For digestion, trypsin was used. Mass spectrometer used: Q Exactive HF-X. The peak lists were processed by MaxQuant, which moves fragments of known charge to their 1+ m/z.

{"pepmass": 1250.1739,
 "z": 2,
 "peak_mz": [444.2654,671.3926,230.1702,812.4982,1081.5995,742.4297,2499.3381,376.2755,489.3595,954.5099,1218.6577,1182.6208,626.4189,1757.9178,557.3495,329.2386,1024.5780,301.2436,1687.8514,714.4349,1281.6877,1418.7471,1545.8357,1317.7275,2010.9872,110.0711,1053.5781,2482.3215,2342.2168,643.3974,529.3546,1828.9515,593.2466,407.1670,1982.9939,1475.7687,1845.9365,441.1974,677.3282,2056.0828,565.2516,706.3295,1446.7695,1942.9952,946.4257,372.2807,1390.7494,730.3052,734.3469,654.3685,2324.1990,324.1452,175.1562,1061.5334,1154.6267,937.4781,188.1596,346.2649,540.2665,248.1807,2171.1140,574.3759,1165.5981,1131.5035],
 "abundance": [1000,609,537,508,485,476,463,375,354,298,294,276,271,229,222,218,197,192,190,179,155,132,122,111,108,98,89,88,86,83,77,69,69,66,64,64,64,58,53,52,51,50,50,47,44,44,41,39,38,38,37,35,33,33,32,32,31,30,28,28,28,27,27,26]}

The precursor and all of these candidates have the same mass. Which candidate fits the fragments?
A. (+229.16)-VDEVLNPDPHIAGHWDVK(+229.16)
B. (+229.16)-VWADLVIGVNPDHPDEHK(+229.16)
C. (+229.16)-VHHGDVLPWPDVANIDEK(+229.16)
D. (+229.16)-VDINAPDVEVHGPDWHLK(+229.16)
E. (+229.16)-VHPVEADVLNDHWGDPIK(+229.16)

Option D. Matched b and y ion counts: 5 for A, 3 for B, 3 for C, 28 for D and 7 for E.

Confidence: almost certain
Ions assigned: 110.0711 -> Imm-H, 230.1702 -> intact tag, 301.2436 -> a1, 324.1452 -> internal WH, 329.2386 -> b1, 376.2755 -> y1, 407.1670 -> internal HGPD, 441.1974 -> internal PDVE, 444.2654 -> b2, 489.3595 -> y2, 529.3546 -> a3, 540.2665 -> internal PDVEV, 557.3495 -> b3, 626.4189 -> y3, 643.3974 -> a4, 654.3685 -> b4-NH3, 671.3926 -> b4, 677.3282 -> internal PDVEVH, 714.4349 -> a5, 742.4297 -> b5, 812.4982 -> y4, 954.5099 -> b7, 1024.5780 -> y6, 1053.5781 -> b8, 1081.5995 -> y7, 1154.6267 -> a9, 1165.5981 -> b9-NH3, 1182.6208 -> b9, 1218.6577 -> y8, 1281.6877 -> b10, 1317.7275 -> y9, 1390.7494 -> a11, 1418.7471 -> b11, 1446.7695 -> y10, 1475.7687 -> b12, 1545.8357 -> y11, 1687.8514 -> b14, 1757.9178 -> y13, 1828.9515 -> y14, 1942.9952 -> y15, 1982.9939 -> a16, 2010.9872 -> b16, 2056.0828 -> y16, 2171.1140 -> y17, 2499.3381 -> precursor